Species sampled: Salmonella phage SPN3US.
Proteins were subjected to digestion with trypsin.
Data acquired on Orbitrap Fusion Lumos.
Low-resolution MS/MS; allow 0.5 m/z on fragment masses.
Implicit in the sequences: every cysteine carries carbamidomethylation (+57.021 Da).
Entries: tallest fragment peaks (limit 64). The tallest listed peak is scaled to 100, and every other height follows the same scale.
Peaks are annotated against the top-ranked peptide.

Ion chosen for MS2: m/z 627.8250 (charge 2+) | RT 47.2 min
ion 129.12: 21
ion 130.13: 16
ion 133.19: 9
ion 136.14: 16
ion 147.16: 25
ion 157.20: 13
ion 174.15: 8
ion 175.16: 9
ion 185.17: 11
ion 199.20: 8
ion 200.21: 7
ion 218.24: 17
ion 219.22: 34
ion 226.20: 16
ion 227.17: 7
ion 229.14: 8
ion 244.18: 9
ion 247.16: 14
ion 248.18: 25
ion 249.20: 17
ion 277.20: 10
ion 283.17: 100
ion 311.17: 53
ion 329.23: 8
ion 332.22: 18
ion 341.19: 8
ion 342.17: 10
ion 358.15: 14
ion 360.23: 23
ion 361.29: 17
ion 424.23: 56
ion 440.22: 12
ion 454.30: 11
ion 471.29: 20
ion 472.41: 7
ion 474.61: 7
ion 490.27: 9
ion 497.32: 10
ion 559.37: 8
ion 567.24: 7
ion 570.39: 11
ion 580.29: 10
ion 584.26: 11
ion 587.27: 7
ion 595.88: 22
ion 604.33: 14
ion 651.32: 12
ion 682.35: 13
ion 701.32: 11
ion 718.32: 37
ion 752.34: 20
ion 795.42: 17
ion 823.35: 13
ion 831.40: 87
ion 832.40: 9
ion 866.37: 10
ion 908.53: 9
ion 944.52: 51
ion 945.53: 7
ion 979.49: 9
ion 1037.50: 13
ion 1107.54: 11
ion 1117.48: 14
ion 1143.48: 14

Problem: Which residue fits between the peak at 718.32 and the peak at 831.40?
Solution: The gap comes to 113.08. The residue that fits is leucine or isoleucine (L/I), residue mass 113.08.

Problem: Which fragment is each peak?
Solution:
y1 +K: 147.16
y2 +T: 248.18
y3 +L: 361.29
y4 +E: 490.27
y5 +N: 604.33
y6 +N: 718.32
y7 +L: 831.40
y8 +I: 944.52
y9 +Y: 1107.54
b2 +M[+15.9949]Y: 311.17
b3 +I: 424.23
b5 +LN: 651.32
y1-H2O: 129.12
y5-NH3: 587.27
y6-NH3: 701.32
a2: 283.17
a8: 979.49
Imm-Y: 136.14
y7 13C: 832.40
y8 13C: 945.53

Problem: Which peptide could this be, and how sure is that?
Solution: M[+15.9949]YILNNELTK [99%]